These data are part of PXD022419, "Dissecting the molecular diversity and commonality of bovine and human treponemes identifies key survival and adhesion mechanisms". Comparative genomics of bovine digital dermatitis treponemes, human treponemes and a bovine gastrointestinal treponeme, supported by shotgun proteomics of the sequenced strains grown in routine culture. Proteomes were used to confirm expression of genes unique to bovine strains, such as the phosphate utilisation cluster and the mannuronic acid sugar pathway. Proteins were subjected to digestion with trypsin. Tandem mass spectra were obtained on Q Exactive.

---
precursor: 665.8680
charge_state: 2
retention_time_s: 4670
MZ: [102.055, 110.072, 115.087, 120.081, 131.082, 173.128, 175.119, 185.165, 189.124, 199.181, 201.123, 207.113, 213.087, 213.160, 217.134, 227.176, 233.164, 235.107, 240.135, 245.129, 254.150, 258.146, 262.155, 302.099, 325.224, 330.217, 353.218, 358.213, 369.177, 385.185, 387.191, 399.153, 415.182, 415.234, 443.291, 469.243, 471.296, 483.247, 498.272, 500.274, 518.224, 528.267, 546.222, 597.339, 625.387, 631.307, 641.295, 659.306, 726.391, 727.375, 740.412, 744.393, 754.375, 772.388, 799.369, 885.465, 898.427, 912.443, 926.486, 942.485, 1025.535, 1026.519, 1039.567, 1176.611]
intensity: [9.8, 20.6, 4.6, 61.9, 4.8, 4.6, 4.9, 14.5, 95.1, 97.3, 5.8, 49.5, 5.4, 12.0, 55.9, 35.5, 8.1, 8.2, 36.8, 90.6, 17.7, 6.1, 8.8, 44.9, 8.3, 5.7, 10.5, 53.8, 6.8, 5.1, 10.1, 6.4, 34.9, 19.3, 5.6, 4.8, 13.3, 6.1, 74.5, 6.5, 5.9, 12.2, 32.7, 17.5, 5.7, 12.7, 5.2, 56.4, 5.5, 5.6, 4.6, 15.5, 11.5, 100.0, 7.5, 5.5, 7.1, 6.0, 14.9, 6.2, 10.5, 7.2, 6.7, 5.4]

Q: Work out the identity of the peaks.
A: {"y_2": 189.12, "b_2": 227.18, "b_5": 528.27, "b_7": 772.39, "b_8": 885.47, "b_9": 942.49, "b_7-H2O": 754.38, "b_10-H2O": 1025.54, "b_10-NH3": 1026.52, "a_2": 199.18, "a_5": 500.27, "a_7": 744.39, "internal GTV-H2O": 240.14, "internal GTV": 258.15, "internal N(+0.98)GE": 302.10, "internal PFI": 358.21, "internal N(+0.98)GEP": 399.15, "internal LN(+0.98)GE": 415.18, "internal PFIG": 415.23, "imm E": 102.06, "imm F": 120.08}

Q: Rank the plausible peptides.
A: ILN(+0.98)GEPFIGTVIG - 95%

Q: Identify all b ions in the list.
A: b2, b5, b7, b8 and b9.

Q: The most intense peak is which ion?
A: The m/z 772.388 peak is b_7, meaning the first 7 residues (ILNGEPF), charge 1+.

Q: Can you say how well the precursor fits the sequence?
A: The calculated m/z is 665.8663, so the error is +2.6 ppm.

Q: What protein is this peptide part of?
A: Uridylate kinase (FUT82_03945, A0A0B7GRS4, Treponema phagedenis), residues 216 to 228.